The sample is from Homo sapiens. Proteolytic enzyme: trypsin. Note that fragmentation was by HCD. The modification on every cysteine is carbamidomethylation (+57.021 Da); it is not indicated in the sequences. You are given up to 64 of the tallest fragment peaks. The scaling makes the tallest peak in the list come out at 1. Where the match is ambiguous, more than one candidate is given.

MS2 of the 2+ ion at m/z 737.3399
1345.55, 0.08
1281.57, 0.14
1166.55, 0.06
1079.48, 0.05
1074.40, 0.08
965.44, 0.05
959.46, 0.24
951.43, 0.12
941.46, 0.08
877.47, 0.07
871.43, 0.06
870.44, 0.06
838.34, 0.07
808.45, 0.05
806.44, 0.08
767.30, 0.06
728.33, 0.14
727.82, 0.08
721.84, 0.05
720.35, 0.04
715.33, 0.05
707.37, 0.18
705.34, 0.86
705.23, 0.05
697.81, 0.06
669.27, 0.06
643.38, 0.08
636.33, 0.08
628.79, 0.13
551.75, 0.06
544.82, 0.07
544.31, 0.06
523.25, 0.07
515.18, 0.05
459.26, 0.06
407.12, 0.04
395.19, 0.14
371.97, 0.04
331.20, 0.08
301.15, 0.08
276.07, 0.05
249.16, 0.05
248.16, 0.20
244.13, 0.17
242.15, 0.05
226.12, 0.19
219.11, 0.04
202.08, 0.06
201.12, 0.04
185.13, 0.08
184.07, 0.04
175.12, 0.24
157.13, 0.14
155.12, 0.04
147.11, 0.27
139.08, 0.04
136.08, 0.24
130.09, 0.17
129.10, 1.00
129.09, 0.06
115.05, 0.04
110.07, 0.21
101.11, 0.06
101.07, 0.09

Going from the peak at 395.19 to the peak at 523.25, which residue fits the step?
A gap of 128.06 fits glutamine (Q), residue mass 128.06.

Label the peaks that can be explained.
y1 147.11
y2 248.16
y3 395.19
y4 523.25
y5 636.33
y6 707.37
y7 870.44
y8 941.46
y11 1345.55
b2 244.13
b6 767.30
b7 838.34
b8 951.43
b9 1079.48
y1-18 129.10
y1-17 130.09
y3-64 331.20
y4-64 459.26
y6-64 643.38
y8-64 877.47
y10-64 1166.55
y11-64 1281.57
b2-18 226.12
b4-18 515.18
a1 101.11
parent-64(2+) 705.34
parent-18(2+) 728.33
immonium Q 101.07
immonium Y 136.08
y7 M+1 871.43

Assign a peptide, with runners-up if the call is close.
1. KDCEAYALQM(ox)TK (very strong)

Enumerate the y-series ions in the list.
y1, y2, y3, y4, y5, y6, y7, y8 and y11.

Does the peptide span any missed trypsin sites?
Uncut after K1; total 1.

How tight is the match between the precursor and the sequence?
The expected m/z is 737.3393, making the error +0.9 ppm.

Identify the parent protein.
Exosome RNA helicase MTR4 (MTREX, P42285), residues 397 to 408.